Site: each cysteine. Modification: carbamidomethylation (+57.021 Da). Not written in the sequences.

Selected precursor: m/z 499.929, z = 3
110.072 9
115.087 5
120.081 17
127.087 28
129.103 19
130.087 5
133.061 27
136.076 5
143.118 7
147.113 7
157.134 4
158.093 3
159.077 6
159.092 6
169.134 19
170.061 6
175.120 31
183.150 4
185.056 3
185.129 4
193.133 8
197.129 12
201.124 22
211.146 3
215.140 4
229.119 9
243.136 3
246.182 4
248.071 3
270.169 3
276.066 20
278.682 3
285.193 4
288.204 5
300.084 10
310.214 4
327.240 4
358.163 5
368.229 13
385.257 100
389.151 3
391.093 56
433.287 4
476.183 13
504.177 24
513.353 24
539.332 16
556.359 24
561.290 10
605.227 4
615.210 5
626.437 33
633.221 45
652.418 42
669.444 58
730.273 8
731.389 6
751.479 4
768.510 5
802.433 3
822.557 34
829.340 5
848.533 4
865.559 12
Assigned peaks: y1 +R (175.120); y2 +I (288.204); y3 +P (385.257); y3++ (193.133); y4 +K[+43.0058] (556.359); y4++ (278.682); y5 +L (669.444); y6 +V (768.510); y7 +P (865.559); y7++ (433.287); b2 +DC (276.066); b3 +D (391.093); b4 +I (504.177); b5 +E (633.221); b6 +P (730.273); b7 +V (829.340); y1-NH3 (158.093); y3-NH3 (368.229); y4-NH3 (539.332); y4-NH3++ (270.169); y5-NH3 (652.418); y6-NH3 (751.479); y7-NH3 (848.533); b5-H2O (615.210); a2 (248.071); a4 (476.183); a5 (605.227); PV-CO internal (169.134); PI-CO internal (183.150); PV internal (197.129); DI-CO internal (201.124); PI internal (211.146); IE-CO internal (215.140); DI internal (229.119); IE internal (243.136); LK[+43.0058] internal (285.193); PVL internal (310.214); DIE internal (358.163); CDI internal (389.151)
Top hit: DCDIEPVLK[+43.0058]PIR (0.90)
Calculated monoisotopic mass: 1496.7657 Da; Bonds covered: 10 of 11; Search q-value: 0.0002; Observed mass: 1496.765 Da

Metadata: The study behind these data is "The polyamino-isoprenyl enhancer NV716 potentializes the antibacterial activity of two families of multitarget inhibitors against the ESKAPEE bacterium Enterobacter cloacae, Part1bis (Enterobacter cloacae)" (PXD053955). Species sampled: Enterobacter cloacae. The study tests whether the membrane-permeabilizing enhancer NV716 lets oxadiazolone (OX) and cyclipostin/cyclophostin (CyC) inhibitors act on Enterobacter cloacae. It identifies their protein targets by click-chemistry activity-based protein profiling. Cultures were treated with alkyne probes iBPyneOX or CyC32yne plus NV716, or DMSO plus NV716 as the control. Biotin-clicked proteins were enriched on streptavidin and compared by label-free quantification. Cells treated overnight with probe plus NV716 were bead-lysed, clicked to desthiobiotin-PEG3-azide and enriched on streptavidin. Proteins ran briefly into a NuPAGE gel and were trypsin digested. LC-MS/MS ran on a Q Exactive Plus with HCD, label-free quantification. Conditions of this sample: strain: ATCC 23355; material: cell lysate; extract: streptavidin enrichment of click-labelled proteins. Enzyme: trypsin. Tandem mass spectra were obtained on Q Exactive Plus. Note that fragments of known charge are reported as if singly charged.